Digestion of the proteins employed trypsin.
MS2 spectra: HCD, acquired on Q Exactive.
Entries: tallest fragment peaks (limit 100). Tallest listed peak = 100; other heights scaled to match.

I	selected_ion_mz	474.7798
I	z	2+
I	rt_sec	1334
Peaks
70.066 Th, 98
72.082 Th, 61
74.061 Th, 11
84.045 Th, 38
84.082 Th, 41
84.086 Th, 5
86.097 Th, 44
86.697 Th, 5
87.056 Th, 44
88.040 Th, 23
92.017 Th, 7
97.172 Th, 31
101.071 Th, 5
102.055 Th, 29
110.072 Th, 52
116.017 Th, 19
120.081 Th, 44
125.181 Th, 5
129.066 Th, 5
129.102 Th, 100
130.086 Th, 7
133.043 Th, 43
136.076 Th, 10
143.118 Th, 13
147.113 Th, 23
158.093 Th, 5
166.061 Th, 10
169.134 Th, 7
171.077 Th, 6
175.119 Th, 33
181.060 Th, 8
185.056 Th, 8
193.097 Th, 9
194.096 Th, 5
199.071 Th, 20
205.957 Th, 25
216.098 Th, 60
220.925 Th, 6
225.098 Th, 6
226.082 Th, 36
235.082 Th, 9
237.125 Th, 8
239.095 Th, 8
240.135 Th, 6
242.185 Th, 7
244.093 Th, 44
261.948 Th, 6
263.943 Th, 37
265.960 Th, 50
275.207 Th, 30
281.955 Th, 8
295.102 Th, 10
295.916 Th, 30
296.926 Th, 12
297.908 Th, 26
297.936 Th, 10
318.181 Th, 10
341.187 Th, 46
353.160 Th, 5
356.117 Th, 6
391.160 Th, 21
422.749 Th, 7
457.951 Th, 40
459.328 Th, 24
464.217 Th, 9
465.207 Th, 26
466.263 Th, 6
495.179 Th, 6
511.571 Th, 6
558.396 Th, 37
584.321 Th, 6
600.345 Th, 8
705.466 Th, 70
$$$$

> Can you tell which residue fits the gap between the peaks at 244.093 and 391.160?
Gap of 147.067 observed, consistent with residue mass 147.068 for phenylalanine (F).

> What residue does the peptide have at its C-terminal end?
Lysine [K].

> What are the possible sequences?
NEFVALKK
Est. probability: 0.98

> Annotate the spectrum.
147.11: y1
275.21: y2
459.33: y4
558.40: y5
705.47: y6
244.09: b2
391.16: b3
129.10: y1-H2O
130.09: y1-NH3
226.08: b2-H2O
87.06: a1
216.10: a2
466.26: precursor-NH3++
318.18: int. FVA
72.08: immonium V
84.05: immonium E-H2O
84.08: immonium K-NH3
86.10: immonium L/I
102.06: immonium E
120.08: immonium F

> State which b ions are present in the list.
b2 and b3.

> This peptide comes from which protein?
Keratin, type II cytoskeletal 75 (KRT75, O95678), residues 251 to 258; number of other genes with the same peptide: 6.

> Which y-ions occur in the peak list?
y1, y2, y4, y5 and y6.

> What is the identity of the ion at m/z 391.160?
m/z: 391.160 | Ion: b3 | Description: the first 3 residues (NEF), charge 1+